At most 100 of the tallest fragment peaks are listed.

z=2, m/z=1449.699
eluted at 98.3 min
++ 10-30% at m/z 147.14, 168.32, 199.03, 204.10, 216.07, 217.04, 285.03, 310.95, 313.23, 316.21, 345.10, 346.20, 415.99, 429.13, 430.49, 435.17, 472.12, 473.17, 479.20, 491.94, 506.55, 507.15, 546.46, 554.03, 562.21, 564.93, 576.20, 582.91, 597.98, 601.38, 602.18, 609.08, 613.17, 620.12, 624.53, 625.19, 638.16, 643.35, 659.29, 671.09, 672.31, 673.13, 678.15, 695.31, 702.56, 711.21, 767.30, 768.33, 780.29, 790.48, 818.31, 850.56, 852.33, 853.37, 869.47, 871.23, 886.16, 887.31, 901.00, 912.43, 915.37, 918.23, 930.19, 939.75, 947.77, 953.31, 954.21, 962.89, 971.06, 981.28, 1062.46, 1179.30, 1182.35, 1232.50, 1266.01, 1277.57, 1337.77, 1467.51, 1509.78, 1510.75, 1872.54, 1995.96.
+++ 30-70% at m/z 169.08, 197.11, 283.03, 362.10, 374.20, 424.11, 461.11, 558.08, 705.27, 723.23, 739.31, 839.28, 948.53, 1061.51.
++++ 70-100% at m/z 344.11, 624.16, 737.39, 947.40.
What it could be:
1. ESYPVFYLFQDGDFENPILYSGAVK, secure
Calculated mass: 2897.3800 Da; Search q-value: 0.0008; Stretches of unproven order: E1-S2, Y3-V5, L8-D11, G12-D13, F14-E15, G22-V24
Fragment matches: 147.14: y1; 199.03: b2-18; 217.04: b2; 362.10: b3-18; 374.20: y4; 461.11: y5; 558.08: b5-18; 576.20: b5; 624.16: y6; 695.31: a6; 705.27: b6-18; 723.23: b6; 737.39: y7; 850.56: y8; 886.16: b7; 947.40: y9; 981.28: b8-18; 1061.51: y10; 1062.46: y10 iso1; 1337.77: y12; 1509.78: y14; 1995.96: y18-17

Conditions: Enzyme used for proteolysis: trypsin. Peptides were fragmented with HCD. Fragment masses are of low resolution, good to about 0.5 m/z.